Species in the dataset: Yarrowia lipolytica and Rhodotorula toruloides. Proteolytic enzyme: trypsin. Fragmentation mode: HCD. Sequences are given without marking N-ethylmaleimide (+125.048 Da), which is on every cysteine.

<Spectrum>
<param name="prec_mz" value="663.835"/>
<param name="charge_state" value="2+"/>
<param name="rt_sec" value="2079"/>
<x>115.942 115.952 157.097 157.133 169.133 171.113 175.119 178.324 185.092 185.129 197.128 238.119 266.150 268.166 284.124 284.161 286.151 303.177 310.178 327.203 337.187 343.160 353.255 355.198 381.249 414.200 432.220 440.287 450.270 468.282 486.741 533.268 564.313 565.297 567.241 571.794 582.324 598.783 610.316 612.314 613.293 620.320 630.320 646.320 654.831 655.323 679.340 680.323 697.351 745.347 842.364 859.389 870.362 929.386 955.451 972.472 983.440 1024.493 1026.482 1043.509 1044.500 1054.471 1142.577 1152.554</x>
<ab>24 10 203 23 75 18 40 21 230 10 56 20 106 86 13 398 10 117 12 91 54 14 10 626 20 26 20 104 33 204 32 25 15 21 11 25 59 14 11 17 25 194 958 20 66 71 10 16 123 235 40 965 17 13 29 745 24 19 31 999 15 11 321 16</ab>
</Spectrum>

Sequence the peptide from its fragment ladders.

For the precursor at m/z 663.835 in charge state 2+, the neutral mass is 1325.655 Da.

y series, read from the C-terminus, starting from water plus a proton (19.018):
y1 175.119: +156.101 = R
y2 303.177: +128.058 = Q
y3 432.220: +129.043 = E
y4 533.268: +101.048 = T
y5 630.320: +97.052 = P
y6 745.347: +115.027 = D
y7 859.389: +114.042 = N
y8 972.472: +113.083 = L/I
y9 1043.509: +71.037 = A
y10 1142.577: +99.068 = V
Mass difference, last y ion to MH+: 184.09 = a gap consistent with P + S

Take a proton (1.007) as the start and read the b series from the N-terminus:
b2 185.092: +184.085 = a gap consistent with P + S
b3 284.161: +99.069 = V
b4 355.198: +71.037 = A
b5 468.282: +113.084 = L/I
b6 582.324: +114.042 = N
b7 697.351: +115.027 = D
b 1024.493: +327.142 = a gap consistent with C(+125.05) + V
b 1152.554: +128.061 = Q
Between the last b ion and the whole peptide (MH+ - H2O): 156.10 = R

These singly charged ions give only part of the sequence: [gap 184.085]VALNDPTEQR. L = Leu or Ile.

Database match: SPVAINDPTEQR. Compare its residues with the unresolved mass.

The gap of 184.085 is SP, calculated 184.085.
Total: 1325.658 Da calculated, 1325.655 Da from the precursor.

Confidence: 99%
Interpreted peaks:
  175.119 y1
  303.177 y2
  432.220 y3
  533.268 y4
  630.320 y5
  745.347 y6
  859.389 y7
  972.472 y8
  486.741 y8²⁺
  1043.509 y9
  1142.577 y10
  571.794 y10²⁺
  620.320 y11²⁺
  185.092 b2
  284.161 b3
  355.198 b4
  468.282 b5
  582.324 b6
  697.351 b7
  1024.493 b10
  1152.554 b11
  286.151 y2-NH3
  612.314 y5-H2O
  613.293 y5-NH3
  842.364 y7-NH3
  955.451 y8-NH3
  1026.482 y9-NH3
  266.150 b3-H2O
  337.187 b4-H2O
  450.270 b5-H2O
  564.313 b6-H2O
  565.297 b6-NH3
  679.340 b7-H2O
  680.323 b7-NH3
  157.097 a2
  327.203 a4
  440.287 a5
  654.831 prec-H2O²⁺
  655.323 prec-NH3²⁺
  157.133 int. AI-CO
  169.133 int. PV-CO
  171.113 int. VA
  185.129 int. AI
  197.128 int. PV
  268.166 int. PVA
  343.160 int. IND
  381.249 int. PVAI
  414.200 int. AIND
  610.316 int. PVAIND